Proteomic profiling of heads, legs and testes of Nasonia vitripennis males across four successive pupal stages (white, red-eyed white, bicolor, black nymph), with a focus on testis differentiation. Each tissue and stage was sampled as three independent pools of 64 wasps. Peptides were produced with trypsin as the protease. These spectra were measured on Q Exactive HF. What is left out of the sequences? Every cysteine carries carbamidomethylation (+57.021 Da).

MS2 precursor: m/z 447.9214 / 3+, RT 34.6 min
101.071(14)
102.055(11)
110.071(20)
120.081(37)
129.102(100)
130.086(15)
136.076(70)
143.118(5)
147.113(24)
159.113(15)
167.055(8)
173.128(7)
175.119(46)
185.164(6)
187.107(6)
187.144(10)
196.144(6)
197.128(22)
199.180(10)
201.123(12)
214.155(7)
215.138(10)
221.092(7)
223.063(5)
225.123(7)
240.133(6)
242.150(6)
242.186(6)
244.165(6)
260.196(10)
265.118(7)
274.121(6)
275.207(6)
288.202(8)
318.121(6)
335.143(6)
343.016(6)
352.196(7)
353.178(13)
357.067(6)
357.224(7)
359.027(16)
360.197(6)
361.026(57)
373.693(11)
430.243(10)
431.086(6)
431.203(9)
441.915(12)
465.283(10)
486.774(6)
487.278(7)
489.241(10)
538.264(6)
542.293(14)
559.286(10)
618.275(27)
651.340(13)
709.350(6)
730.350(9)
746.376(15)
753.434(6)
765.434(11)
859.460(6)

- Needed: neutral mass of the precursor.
  1340.742 Da = 3 × (m/z − 1.00728).

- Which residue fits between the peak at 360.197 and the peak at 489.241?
  A gap of 129.044 fits glutamate (E), residue mass 129.043.

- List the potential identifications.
  QLQLLKEENAR, probability 99%

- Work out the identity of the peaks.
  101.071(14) [a1]
102.055(11) [imm(E)]
110.071(20) [?]
120.081(37) [?]
129.102(100) [?]
130.086(15) [?]
136.076(70) [?]
143.118(5) [?]
147.113(24) [?]
159.113(15) [?]
167.055(8) [?]
173.128(7) [?]
175.119(46) [y1]
185.164(6) [?]
187.107(6) [?]
187.144(10) [?]
196.144(6) [?]
197.128(22) [?]
199.180(10) [?]
201.123(12) [?]
214.155(7) [a2]
215.138(10) [?]
221.092(7) [?]
223.063(5) [?]
225.123(7) [b2-NH3]
240.133(6) [?]
242.150(6) [b2]
242.186(6) [?]
244.165(6) [?]
260.196(10) [?]
265.118(7) [?]
274.121(6) [?]
275.207(6) [?]
288.202(8) [?]
318.121(6) [?]
335.143(6) [?]
343.016(6) [?]
352.196(7) [b3-H2O]
353.178(13) [b3-NH3]
357.067(6) [?]
357.224(7) [?]
359.027(16) [?]
360.197(6) [y3]
361.026(57) [?]
373.693(11) [y6^2]
430.243(10) [?]
431.086(6) [?]
431.203(9) [?]
441.915(12) [precursor-H2O^3]
465.283(10) [b4-H2O]
486.774(6) [y8^2]
487.278(7) [y8^2 13C]
489.241(10) [y4]
538.264(6) [?]
542.293(14) [y9-NH3^2]
559.286(10) [?]
618.275(27) [y5]
651.340(13) [?]
709.350(6) [?]
730.350(9) [?]
746.376(15) [y6]
753.434(6) [?]
765.434(11) [?]
859.460(6) [y7]

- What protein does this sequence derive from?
  WH1 domain-containing protein (A0A7M7G7H3), residues 305 to 315.

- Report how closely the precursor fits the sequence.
  Taking 447.9210 as the calculated m/z, the error equals +0.9 ppm.

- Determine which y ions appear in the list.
  y1, y3, y4, y5, y6, y7 and y8.